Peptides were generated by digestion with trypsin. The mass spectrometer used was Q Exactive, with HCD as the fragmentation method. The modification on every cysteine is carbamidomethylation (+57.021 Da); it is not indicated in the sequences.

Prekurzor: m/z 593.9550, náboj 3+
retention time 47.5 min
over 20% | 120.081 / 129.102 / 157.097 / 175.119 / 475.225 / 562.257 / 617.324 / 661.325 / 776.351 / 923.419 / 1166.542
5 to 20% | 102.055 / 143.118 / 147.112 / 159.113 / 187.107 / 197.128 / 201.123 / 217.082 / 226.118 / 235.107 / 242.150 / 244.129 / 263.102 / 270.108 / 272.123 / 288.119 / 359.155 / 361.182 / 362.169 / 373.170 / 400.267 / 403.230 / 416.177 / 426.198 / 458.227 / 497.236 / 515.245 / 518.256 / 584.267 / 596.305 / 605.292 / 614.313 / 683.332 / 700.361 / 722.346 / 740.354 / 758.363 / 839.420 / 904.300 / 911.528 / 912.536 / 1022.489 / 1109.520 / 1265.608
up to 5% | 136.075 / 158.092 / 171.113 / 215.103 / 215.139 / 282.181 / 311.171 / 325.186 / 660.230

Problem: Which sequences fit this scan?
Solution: GVDTAAVGSVFDVSNADR
Estimated confidence: 0.99

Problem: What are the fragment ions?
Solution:
- 562.26: y5
- 923.42: y8
- 776.35: y7
- 129.10: a2
- 661.33: y6
- 120.08: Imm-F
- 175.12: y1
- 1166.54: y11
- 157.10: b2
- 475.23: y4
- 515.25: b6
- 359.16: internal DTAA
- 263.10: internal FD
- 244.13: a3
- 270.11: internal DTA-H2O
- 187.11: internal SV
- 740.35: b9-H2O
- 614.31: b7
- 497.24: b6-H2O
- 1022.49: y9
- 361.18: y3
- 272.12: b3
- 288.12: internal DTA
- 143.12: internal AV-CO
- 217.08: internal DT
- 1109.52: y10
- 426.20: b5-H2O
- 235.11: internal FD-CO
- 758.36: b9
- 416.18: internal DVSN
- 1265.61: y12
- 362.17: internal VFD
- 242.15: internal AAV
- 596.31: b7-H2O
- 159.11: internal SV-CO
- 373.17: b4
- 839.42: b10-H2O
- 215.10: internal VD
- 171.11: internal AV
- 158.09: y1-NH3

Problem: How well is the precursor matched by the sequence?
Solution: The m/z should be 593.9551 in theory, so the error is -0.2 ppm.

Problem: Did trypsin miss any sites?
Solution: No.

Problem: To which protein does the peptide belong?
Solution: Creatine kinase M-type (CKM, P06732), residues 324 to 341.

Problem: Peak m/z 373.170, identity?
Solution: Assignment for m/z 373.170: b4, i.e. the first 4 residues (GVDT), charge 1+.